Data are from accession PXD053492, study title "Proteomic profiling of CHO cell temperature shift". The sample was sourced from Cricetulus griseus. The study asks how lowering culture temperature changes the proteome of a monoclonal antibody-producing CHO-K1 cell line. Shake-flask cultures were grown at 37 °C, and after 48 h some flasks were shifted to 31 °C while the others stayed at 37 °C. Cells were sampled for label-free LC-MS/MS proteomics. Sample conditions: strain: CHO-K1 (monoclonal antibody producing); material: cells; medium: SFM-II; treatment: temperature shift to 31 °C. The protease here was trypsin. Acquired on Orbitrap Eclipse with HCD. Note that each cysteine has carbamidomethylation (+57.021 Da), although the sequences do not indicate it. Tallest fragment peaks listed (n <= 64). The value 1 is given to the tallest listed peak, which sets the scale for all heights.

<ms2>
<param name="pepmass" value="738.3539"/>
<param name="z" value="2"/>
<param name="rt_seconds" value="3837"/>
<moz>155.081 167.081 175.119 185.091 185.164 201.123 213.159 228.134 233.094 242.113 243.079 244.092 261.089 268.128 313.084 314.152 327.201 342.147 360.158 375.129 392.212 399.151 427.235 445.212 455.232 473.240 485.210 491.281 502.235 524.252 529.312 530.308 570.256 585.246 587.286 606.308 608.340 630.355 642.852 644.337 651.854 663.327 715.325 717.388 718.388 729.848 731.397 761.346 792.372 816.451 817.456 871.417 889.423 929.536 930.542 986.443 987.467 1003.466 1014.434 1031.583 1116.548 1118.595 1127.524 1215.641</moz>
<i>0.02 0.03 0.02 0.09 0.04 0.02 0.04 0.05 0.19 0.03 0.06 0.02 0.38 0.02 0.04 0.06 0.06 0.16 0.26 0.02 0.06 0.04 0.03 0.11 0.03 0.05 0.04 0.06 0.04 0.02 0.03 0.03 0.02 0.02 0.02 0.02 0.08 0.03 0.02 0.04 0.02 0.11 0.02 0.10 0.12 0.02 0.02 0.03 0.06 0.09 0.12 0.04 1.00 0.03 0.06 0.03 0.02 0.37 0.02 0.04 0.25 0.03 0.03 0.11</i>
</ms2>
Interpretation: EMVLNPEGDVSSAK (99%)
Calculated mass: 1474.6974 Da
Precursor mass error: -2.8 ppm
Intensity explained: 69%
Cleavages seen: 9 of 13
Observed mass: 1474.693 Da
Annotation: 185.164 is VL-CO internal; 201.123 is y2-NH3; 213.159 is VL internal; 228.134 is LN internal; 233.094 is a2; 243.079 is b2-H2O; 261.089 is b2; 327.201 is VLN internal; 342.147 is b3-H2O; 360.158 is b3; 392.212 is y4; 399.151 is PEGD internal; 445.212 is y9++; 455.232 is b4-H2O; 473.240 is b4; 491.281 is y5; 502.235 is y10++; 570.256 is b5-NH3; 585.246 is PEGDVS internal; 587.286 is b5; 606.308 is y6; 663.327 is y7; 792.372 is y8; 871.417 is y9-H2O; 889.423 is y9; 986.443 is y10-NH3; 1003.466 is y10; 1116.548 is y11
Likely also present: ATSPSTLVSTGPISR [z=2] - 175.119 is y1; 630.355 is y6; 717.388 is y7; 816.451 is y8; 929.536 is y9